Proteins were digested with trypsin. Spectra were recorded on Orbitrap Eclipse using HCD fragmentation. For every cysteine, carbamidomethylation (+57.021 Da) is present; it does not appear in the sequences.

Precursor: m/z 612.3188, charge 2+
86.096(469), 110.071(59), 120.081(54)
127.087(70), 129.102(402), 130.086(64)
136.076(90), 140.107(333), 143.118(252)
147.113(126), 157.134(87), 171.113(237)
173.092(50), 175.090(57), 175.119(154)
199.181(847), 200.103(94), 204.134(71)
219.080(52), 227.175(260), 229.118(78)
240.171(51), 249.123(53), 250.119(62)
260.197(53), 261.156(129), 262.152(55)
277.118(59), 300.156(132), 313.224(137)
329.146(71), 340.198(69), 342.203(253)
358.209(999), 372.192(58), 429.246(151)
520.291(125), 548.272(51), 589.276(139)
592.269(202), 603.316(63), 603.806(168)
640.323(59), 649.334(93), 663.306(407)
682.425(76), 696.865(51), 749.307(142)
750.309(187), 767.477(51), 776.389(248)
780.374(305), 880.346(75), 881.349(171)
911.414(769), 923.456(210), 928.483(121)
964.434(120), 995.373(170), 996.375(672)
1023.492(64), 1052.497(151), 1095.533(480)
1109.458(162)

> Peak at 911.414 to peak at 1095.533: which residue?
The two peaks differ by 184.119; this matches lysine (K) with propionylation, residue mass 184.121.

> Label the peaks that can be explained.
86.096 = imm(L/I) | 175.119 = y1 | 313.224 = b2 | 520.291 = y4 | 548.272 = y8 2+ | 603.316 = precursor-H2O 2+ | 603.806 = precursor-NH3 2+ | 649.334 = y5 | 780.374 = y6 | 911.414 = y7 | 1095.533 = y8

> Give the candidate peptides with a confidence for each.
KK[Propionyl]MMEIMTR
Reliability: good

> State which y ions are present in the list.
y1, y4, y5, y6, y7 and y8.

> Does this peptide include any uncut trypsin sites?
The peptide has 1, after K1.

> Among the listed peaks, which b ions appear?
b2.

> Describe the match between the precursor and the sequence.
Error in ppm: -0.5 (calculated m/z 612.3191).